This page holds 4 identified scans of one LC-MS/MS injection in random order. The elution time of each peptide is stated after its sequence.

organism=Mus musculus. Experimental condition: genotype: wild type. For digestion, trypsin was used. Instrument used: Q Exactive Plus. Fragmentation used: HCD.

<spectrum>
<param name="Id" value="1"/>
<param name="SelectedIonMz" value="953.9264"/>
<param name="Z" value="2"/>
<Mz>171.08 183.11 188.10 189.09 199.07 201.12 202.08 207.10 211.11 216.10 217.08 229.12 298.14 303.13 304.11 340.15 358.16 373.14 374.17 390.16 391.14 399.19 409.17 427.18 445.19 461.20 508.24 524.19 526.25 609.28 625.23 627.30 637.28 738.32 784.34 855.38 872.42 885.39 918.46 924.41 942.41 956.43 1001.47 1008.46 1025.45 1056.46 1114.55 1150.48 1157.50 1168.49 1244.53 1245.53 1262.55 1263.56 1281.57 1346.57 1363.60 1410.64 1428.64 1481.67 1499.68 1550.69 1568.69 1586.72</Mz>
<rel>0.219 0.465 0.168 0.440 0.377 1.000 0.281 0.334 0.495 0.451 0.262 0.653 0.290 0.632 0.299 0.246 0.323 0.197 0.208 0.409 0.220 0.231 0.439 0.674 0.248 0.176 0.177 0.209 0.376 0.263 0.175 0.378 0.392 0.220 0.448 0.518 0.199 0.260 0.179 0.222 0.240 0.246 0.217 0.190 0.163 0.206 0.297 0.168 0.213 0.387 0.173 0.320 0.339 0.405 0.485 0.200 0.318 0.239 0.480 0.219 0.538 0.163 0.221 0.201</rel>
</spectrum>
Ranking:
* EVESVTPEHC[Carbamidomethyl]IFASNTS (0.99)
Peak assignments:
m/z 207.10: y2
m/z 1262.55: y11
m/z 1363.60: y12
m/z 229.12: b2
m/z 358.16: b3
m/z 445.19: b4
m/z 1008.46: b9
m/z 1168.49: b10
m/z 1281.57: b11
m/z 1428.64: b12
m/z 1499.68: b13
m/z 1586.72: b14
m/z 189.09: y2-H2O
m/z 303.13: y3-H2O
m/z 304.11: y3-NH3
m/z 390.16: y4-H2O
m/z 391.14: y4-NH3
m/z 461.20: y5-H2O
m/z 1244.53: y11-H2O
m/z 1245.53: y11-NH3
m/z 1346.57: y12-NH3
m/z 211.11: b2-H2O
m/z 340.15: b3-H2O
m/z 427.18: b4-H2O
m/z 526.25: b5-H2O
m/z 627.30: b6-H2O
m/z 1150.48: b10-H2O
m/z 1263.56: b11-H2O
m/z 1410.64: b12-H2O
m/z 1481.67: b13-H2O
m/z 1568.69: b14-H2O
m/z 201.12: a2
m/z 188.10: int(NT-CO)
m/z 199.07: int(ES-H2O)
m/z 202.08: int(SN)
m/z 216.10: int(NT)
m/z 217.08: int(ES)
m/z 374.17: int(ASNT)
m/z 524.19: int(PEHC[Carbamidomethyl])
m/z 637.28: int(PEHC[Carbamidomethyl]I)
m/z 784.34: int(PEHC[Carbamidomethyl]IF)
RT (min): 84.9

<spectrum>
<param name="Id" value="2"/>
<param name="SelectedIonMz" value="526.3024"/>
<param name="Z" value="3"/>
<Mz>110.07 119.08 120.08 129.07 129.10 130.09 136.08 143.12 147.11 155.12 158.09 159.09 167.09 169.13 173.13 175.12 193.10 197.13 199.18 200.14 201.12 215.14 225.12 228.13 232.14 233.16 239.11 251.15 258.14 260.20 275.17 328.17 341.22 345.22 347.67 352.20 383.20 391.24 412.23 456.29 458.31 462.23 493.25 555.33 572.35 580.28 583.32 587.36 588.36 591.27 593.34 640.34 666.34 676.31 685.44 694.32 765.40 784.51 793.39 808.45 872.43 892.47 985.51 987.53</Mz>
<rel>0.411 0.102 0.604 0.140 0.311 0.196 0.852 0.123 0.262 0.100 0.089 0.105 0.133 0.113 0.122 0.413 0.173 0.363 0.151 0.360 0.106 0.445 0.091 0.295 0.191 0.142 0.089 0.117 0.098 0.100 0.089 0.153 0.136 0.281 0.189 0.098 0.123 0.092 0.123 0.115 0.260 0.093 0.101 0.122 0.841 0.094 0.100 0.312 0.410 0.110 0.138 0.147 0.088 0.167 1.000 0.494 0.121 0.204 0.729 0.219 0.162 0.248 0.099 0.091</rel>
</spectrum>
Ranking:
* [Carbamidomethyl]-AVQHSNVVINLIGR (0.90)
Peak assignments:
m/z 175.12: y1
m/z 232.14: y2
m/z 345.22: y3
m/z 458.31: y4
m/z 572.35: y5
m/z 685.44: y6
m/z 784.51: y7
m/z 129.07: b1
m/z 228.13: b2
m/z 493.25: b4
m/z 580.28: b5
m/z 694.32: b6
m/z 347.67: b6^2
m/z 793.39: b7
m/z 892.47: b8
m/z 158.09: y1-NH3
m/z 555.33: y5-NH3
m/z 676.31: b6-H2O
m/z 987.53: b9-H2O
m/z 200.14: a2
m/z 765.40: a7
m/z 341.22: int(INL)
m/z 110.07: imm H
RT (min): 92.0

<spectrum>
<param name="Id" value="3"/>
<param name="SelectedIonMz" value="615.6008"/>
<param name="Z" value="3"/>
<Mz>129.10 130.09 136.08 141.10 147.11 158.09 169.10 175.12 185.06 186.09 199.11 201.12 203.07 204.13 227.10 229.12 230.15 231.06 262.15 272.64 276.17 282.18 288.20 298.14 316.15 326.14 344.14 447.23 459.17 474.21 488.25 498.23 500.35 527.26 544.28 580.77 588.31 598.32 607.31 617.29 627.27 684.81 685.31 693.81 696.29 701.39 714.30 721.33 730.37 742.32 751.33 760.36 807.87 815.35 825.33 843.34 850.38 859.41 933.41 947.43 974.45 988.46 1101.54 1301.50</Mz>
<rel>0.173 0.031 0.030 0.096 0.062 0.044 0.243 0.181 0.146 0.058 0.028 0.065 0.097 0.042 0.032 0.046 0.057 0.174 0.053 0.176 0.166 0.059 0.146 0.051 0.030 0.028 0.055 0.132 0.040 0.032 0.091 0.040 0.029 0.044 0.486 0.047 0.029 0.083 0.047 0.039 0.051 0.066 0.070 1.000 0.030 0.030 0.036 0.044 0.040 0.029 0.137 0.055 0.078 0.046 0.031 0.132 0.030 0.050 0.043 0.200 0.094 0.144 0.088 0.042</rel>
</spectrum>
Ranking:
* DDLDPERN[Deamidated]ESEPGSQR (0.95)
Peak assignments:
m/z 175.12: y1
m/z 447.23: y4
m/z 544.28: y5
m/z 272.64: y5^2
m/z 760.36: y7
m/z 580.77: y10^2
m/z 693.81: y12^2
m/z 751.33: y13^2
m/z 807.87: y14^2
m/z 231.06: b2
m/z 344.14: b3
m/z 459.17: b4
m/z 1301.50: b11
m/z 158.09: y1-NH3
m/z 527.26: y5-NH3
m/z 684.81: y12-H2O^2
m/z 685.31: y12-NH3^2
m/z 742.32: y13-H2O^2
m/z 326.14: b3-H2O
m/z 203.07: a2
m/z 316.15: a3
m/z 199.11: int(PE-CO)
m/z 201.12: int(DL-CO)
m/z 227.10: int(PE)
m/z 229.12: int(DL)
m/z 498.23: int(DPER)
m/z 627.27: int(PERN[Deamidated]E)
m/z 714.30: int(PERN[Deamidated]ES)
RT (min): 45.3

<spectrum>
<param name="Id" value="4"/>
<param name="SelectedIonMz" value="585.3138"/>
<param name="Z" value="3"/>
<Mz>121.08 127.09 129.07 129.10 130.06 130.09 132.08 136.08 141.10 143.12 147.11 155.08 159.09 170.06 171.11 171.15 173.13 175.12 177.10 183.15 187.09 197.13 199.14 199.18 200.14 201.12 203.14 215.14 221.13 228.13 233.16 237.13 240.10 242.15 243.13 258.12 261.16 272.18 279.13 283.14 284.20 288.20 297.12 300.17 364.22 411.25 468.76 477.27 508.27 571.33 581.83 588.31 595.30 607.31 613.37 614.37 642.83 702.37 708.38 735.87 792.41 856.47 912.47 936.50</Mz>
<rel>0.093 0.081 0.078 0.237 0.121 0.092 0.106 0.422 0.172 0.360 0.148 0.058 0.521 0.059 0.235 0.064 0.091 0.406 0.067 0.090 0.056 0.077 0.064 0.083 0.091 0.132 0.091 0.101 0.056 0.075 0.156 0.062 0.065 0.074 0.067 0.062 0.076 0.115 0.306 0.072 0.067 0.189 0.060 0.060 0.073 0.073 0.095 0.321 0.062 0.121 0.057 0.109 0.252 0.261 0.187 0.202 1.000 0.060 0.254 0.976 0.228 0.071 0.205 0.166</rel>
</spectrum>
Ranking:
* GLLWAMEPERPLWR (0.99)
Peak assignments:
m/z 175.12: y1
m/z 571.33: y4
m/z 364.22: y5^2
m/z 856.47: y6
m/z 477.27: y7^2
m/z 607.31: y9^2
m/z 642.83: y10^2
m/z 735.87: y11^2
m/z 792.41: y12^2
m/z 171.11: b2
m/z 284.20: b3
m/z 936.50: y7-NH3
m/z 468.76: y7-NH3^2
m/z 143.12: a2
m/z 258.12: int(WA)
m/z 272.18: int(LW-CO)
m/z 300.17: int(LW)
m/z 159.09: imm W
RT (min): 143.7